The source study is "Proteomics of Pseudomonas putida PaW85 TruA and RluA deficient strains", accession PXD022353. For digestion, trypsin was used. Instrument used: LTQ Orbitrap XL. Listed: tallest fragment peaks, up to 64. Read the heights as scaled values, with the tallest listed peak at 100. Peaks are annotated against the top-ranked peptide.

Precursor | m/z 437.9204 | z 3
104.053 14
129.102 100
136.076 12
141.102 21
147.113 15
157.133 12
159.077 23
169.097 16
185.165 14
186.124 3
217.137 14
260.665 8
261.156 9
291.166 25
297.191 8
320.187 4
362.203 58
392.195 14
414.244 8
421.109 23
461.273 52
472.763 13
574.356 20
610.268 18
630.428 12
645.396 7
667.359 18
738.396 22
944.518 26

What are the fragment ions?
- y1 +K, 147.11
- y3 +GS, 291.17
- y4 +A, 362.20
- y5 +V, 461.27
- y6 +I, 574.36
- y7 +A, 645.40
- y10 +PMA, 944.52
- y10²⁺, 472.76
- y13³⁺ +PAK, 414.24
- b2 +AP, 169.10
- b7, 667.36
- b8 +A, 738.40
- y1-H2O, 129.10
- a2, 141.10
- int. PAK, 297.19
- imm M, 104.05

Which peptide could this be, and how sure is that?
- APAKPMAAIVAGSK 99%